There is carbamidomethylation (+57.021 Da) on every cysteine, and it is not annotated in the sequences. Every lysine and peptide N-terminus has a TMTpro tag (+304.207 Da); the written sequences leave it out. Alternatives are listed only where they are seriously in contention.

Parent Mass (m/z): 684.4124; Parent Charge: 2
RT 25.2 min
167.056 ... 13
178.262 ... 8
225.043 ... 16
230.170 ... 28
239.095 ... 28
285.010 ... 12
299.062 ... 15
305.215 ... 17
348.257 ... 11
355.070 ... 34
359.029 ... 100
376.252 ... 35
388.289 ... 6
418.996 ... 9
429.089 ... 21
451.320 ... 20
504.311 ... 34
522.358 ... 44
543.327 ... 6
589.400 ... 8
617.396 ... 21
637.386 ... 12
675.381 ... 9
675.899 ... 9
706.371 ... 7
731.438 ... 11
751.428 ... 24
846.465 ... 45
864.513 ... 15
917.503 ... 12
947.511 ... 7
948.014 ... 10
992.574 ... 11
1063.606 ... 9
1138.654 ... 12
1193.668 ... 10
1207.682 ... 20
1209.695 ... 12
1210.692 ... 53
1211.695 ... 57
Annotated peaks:
mz,ion
451.320,y1 +K
522.358,y2 +A
637.386,y3 +D
751.428,y4 +N
864.513,y5 +I
992.574,y6 +Q
376.252,b1 +A
504.311,b2 +Q
617.396,b3 +I
731.438,b4 +N
846.465,b5 +D
917.503,b6 +A
348.257,a1
589.400,a3
675.899,p-NH3^2
305.215,cleaved tag
Best match: AQINDAK (99%)
Modified residues: only the fixed ones; Theoretical neutral mass: 1366.8066 Da; Share of listed intensity explained: 39%; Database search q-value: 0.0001; Source protein: Laminin subunit alpha-4 (Lama4, P97927); Order not fixed by the main ion series: none

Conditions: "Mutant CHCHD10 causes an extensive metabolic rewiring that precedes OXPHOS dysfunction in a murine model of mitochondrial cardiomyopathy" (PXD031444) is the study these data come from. The analysed material came from Mus musculus. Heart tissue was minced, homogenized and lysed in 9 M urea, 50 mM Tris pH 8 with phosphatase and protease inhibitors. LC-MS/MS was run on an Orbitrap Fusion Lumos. Conditions of this sample: material: heart. Proteins were cut into peptides with trypsin. Run on Orbitrap Fusion Lumos, fragmented with HCD.